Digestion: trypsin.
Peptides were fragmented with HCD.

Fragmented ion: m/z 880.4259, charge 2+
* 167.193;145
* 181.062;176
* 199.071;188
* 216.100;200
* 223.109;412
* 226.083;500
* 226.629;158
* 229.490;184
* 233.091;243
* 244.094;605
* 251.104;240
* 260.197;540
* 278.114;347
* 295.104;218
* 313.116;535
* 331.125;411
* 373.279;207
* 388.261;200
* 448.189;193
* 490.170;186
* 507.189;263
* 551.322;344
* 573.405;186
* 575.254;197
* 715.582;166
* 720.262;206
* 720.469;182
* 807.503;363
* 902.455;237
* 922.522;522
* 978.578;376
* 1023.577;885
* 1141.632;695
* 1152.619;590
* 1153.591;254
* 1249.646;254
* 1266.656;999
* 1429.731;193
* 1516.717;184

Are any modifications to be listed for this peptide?
No, none to report.

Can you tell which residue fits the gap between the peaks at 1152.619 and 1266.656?
Taking the difference yields 114.037, in agreement with asparagine (N), residue mass 114.043.

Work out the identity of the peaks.
  216.100 a2
  223.109 internal SY-28
  226.083 b2-18
  233.091 internal SY-18
  244.094 b2
  251.104 internal SY
  260.197 y2
  278.114 internal YN
  313.116 b3-18
  331.125 b3
  373.279 y3
  573.405 y5
  720.469 y6
  807.503 y7
  922.522 y8
  1023.577 y9
  1152.619 y10
  1249.646 y11-17
  1266.656 y11
  1429.731 y12

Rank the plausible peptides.
ENSYNETDSFSLLIK (prob. 0.99)

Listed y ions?
y2, y3, y5, y6, y7, y8, y9, y10, y11 and y12.

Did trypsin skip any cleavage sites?
The peptide contains none.